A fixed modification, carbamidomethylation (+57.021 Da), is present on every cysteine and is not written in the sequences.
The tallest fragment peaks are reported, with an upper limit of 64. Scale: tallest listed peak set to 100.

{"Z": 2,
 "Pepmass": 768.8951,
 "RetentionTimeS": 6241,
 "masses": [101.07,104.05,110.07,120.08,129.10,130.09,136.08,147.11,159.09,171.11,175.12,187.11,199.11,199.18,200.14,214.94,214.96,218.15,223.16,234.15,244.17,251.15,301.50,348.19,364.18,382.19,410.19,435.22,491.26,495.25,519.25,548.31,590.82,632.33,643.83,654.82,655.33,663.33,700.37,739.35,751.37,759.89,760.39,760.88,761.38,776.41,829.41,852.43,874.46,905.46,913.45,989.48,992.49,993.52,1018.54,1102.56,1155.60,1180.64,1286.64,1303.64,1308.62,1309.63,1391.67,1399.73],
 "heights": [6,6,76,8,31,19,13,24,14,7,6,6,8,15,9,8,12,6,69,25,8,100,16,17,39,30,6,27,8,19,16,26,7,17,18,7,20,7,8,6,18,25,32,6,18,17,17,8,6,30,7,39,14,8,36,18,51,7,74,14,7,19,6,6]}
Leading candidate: HLMHLELDISNSK (0.99)
Modifications: none
Chemical formula: C66H109N19O21S
Calculated mass: 1535.7766 Da
Intensity explained: 76%
Backbone bonds with an ion: 12 of 12
Taxon: Gallus gallus
Observed mass: 1535.776 Da
Order taken from the database: none
Peak identities: y1 = 147.11, y2 = 234.15, y3 = 348.19, y4 = 435.22, y5 = 548.31, y6 = 663.33, y7 = 776.41, y8 = 905.46, y9 = 1018.54, y10 = 1155.60, y11 = 1286.64, y11^2 = 643.83, y12 = 1399.73, y12^2 = 700.37, b2 = 251.15, b3 = 382.19, b4 = 519.25, b5 = 632.33, b6 = 761.38, b7 = 874.46, b8 = 989.48, b8^2 = 495.25, b9 = 1102.56, b11 = 1303.64, y1-H2O = 129.10, y1-NH3 = 130.09, b3-H2O = 364.18, a2 = 223.16, a4 = 491.26, prec-H2O^2 = 759.89, prec-NH3^2 = 760.39, immonium M = 104.05, immonium H = 110.07

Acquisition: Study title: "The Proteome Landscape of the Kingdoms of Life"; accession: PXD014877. Conditions of this sample: organism: Gallus gallus; fraction: high-pH fraction 7. Enzymatic digestion was performed using trypsin. Fragment spectra were generated by HCD and measured on Q Exactive.